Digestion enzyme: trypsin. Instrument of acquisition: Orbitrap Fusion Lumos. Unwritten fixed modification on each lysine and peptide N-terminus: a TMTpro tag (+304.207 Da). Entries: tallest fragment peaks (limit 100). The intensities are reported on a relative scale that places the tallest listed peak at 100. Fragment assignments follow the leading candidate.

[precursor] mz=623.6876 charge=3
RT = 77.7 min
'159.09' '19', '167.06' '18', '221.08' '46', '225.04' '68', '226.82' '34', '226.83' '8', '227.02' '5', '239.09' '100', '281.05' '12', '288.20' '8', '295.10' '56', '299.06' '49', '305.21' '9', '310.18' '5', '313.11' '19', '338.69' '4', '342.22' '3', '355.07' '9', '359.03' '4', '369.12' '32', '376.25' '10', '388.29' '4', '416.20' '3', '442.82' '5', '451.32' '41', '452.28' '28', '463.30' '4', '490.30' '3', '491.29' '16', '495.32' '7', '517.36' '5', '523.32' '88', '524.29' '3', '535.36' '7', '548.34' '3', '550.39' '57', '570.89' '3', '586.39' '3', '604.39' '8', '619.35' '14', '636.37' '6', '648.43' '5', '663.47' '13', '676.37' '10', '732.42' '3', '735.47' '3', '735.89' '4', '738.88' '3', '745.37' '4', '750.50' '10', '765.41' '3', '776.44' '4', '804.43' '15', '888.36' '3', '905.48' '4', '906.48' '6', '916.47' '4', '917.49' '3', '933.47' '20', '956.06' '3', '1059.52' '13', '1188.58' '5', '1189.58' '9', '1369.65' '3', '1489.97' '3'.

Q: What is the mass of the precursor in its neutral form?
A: M = (m/z − 1.00728) × 3 = 1868.041 Da.

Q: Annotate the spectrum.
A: 159.09: immonium W; 305.21: cleaved tag; 451.32: y1; 463.30: a1; 491.29: b1; 550.39: y2; 619.35: b2; 663.47: y3; 676.37: b3; 750.50: y4; 776.44: a4; 804.43: b4; 905.48: a5; 933.47: b5; 1188.58: b7-18

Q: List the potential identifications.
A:
* WQGQEWSIVK [0.99]

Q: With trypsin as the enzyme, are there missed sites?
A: The peptide contains none.

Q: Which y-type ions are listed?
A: y1, y2, y3 and y4.

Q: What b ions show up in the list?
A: b1, b2, b3, b4 and b5.

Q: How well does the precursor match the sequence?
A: The mass error is -1.7 ppm, as the calculated m/z is 623.6887.